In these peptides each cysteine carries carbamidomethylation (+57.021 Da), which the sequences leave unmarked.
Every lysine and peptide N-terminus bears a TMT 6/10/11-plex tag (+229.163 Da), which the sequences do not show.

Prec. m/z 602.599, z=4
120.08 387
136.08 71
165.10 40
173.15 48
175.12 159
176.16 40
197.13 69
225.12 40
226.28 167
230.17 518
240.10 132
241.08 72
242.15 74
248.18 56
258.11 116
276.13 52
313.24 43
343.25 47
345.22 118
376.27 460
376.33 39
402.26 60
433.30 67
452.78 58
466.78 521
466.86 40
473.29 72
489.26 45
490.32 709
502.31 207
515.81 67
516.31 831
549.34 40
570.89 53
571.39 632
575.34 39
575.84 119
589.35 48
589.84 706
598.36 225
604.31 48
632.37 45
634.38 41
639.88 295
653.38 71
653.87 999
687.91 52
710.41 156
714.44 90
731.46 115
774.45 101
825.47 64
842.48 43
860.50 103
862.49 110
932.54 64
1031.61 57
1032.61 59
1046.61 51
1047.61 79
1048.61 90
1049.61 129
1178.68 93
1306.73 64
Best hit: KSEEVFQLQEQINK (99%)
Backbone bonds with an ion: 10 of 13; Precursor neutral mass: 2406.367 Da; Order taken from the database: K1-E3, Q11-I12
Annotation: 120.08 = F immonium, 230.17 = tag ion, 240.10 = internal QE-H2O, 242.15 = internal QL, 258.11 = internal QE, 276.13 = internal FQ, 376.27 = y_1, 402.26 = b_3(2+), 466.78 = b_4(2+), 473.29 = y_2-NH3, 490.32 = y_2, 516.31 = b_5(2+), 589.84 = b_6(2+), 653.87 = b_7(2+), 710.41 = b_8(2+), 714.44 = y_4-NH3, 731.46 = y_4, 774.45 = b_9(2+), 842.48 = y_5-H2O, 860.50 = y_5, 932.54 = b_4, 1031.61 = b_5, 1032.61 = b_5 iso1, 1178.68 = b_6, 1306.73 = b_7

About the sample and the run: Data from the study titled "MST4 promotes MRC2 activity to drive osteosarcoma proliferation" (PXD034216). The specimen is from Homo sapiens. Recorded for this sample: strain: SaOS-2; material: osteosarcoma cells; tmt mix: MST4 overexpression and empty vector control, three replicates each. Protein cleavage by trypsin. Which instrument and fragmentation? Orbitrap Fusion and HCD.